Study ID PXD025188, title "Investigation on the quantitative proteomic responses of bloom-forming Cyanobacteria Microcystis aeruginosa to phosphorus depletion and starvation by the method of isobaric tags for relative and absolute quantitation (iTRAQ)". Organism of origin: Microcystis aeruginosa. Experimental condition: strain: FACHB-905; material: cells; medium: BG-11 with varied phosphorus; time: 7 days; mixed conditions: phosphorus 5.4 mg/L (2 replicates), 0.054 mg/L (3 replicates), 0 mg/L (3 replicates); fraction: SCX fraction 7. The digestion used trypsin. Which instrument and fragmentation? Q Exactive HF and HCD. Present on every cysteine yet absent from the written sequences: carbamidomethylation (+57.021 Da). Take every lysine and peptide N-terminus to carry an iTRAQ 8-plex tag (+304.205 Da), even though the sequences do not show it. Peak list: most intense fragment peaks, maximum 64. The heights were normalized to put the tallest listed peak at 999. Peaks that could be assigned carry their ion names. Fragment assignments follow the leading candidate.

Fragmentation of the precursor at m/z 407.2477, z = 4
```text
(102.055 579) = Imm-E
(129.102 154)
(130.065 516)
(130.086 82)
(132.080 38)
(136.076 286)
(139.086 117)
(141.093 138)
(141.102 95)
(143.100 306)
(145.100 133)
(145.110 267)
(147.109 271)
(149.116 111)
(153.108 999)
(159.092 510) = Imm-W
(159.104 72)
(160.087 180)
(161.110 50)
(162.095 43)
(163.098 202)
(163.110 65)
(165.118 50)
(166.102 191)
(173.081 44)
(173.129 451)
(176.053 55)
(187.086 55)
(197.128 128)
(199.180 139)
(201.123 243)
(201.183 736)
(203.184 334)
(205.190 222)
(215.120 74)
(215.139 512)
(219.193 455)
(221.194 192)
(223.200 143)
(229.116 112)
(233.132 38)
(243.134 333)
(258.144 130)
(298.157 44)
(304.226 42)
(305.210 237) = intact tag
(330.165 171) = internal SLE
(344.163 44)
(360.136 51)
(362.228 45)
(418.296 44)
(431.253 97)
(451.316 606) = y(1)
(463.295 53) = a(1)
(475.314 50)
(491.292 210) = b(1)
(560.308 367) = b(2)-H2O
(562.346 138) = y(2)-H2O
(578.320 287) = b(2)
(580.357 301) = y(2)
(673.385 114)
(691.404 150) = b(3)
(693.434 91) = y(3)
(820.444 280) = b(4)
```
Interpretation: WSLEILEK
Match probability: 0.99
Modified residues: only the fixed ones | Molecular formula: C62[13C]14H124N16[15N]2O20 | Precursor mass error: -2.0 ppm | Explained intensity: 30% | Cleavages seen: 7 of 7 | Protein match: 1,4-dihydroxy-2-naphthoyl-CoA synthase (menB, B0JUG0) | Location: 209-216 | Species: Microcystis aeruginosa | Order not shown by the fragments: none